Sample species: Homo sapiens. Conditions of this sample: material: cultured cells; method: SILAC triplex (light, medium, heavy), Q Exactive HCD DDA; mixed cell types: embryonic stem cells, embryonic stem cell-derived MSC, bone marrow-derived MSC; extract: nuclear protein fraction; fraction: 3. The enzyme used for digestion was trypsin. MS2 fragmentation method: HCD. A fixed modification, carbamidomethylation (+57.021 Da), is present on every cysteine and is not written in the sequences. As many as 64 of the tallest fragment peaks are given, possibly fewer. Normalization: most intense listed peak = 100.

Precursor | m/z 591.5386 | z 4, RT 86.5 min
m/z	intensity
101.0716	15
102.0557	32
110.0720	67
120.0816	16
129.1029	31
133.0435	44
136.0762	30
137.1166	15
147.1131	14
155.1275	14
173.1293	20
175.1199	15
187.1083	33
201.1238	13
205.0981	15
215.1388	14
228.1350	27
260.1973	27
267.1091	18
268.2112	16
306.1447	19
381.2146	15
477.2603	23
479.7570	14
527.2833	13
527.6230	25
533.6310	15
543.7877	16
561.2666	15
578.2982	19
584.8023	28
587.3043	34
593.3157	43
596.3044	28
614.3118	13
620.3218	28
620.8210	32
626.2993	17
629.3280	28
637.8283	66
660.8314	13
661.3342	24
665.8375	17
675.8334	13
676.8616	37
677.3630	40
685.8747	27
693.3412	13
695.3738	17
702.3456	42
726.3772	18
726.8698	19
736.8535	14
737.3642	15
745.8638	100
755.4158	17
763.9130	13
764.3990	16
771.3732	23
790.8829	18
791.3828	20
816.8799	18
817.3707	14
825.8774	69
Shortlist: {"QPTVTSVCSETSQELAEGQRR": "firm"}
Mods: only the fixed ones
Elemental formula: C94H159N31O38S
Error: +3.0 ppm
Matched intensity: 38%
Backbone bonds with an ion: 10 of 20
Taxon: Homo sapiens
Neutral mass: 2362.125 Da
Residues the ladder does not order: Q1-T5, E14-R20
Assigned peaks:
101.0716	15	a1
102.0557	32	Imm-E
110.0720	67	unknown
120.0816	16	unknown
129.1029	31	unknown
133.0435	44	Imm-C(cam)
136.0762	30	unknown
137.1166	15	unknown
147.1131	14	unknown
155.1275	14	unknown
173.1293	20	unknown
175.1199	15	y1
187.1083	33	unknown
201.1238	13	unknown
205.0981	15	unknown
215.1388	14	unknown
228.1350	27	unknown
260.1973	27	unknown
267.1091	18	unknown
268.2112	16	unknown
306.1447	19	unknown
381.2146	15	unknown
477.2603	23	unknown
479.7570	14	y8++
527.2833	13	b5
527.6230	25	unknown
533.6310	15	unknown
543.7877	16	y9++
561.2666	15	unknown
578.2982	19	y10-H2O++
584.8023	28	unknown
587.3043	34	y10++
593.3157	43	unknown
596.3044	28	b6-H2O
614.3118	13	b6
620.3218	28	unknown
620.8210	32	unknown
626.2993	17	unknown
629.3280	28	unknown
637.8283	66	y11++
660.8314	13	unknown
661.3342	24	unknown
665.8375	17	unknown
675.8334	13	unknown
676.8616	37	unknown
677.3630	40	unknown
685.8747	27	unknown
693.3412	13	y12-H2O++
695.3738	17	b7-H2O
702.3456	42	y12++
726.3772	18	unknown
726.8698	19	unknown
736.8535	14	y13-H2O++
737.3642	15	unknown
745.8638	100	y13++
755.4158	17	unknown
763.9130	13	unknown
764.3990	16	unknown
771.3732	23	unknown
790.8829	18	unknown
791.3828	20	unknown
816.8799	18	y14-H2O++
817.3707	14	y14-NH3++
825.8774	69	y14++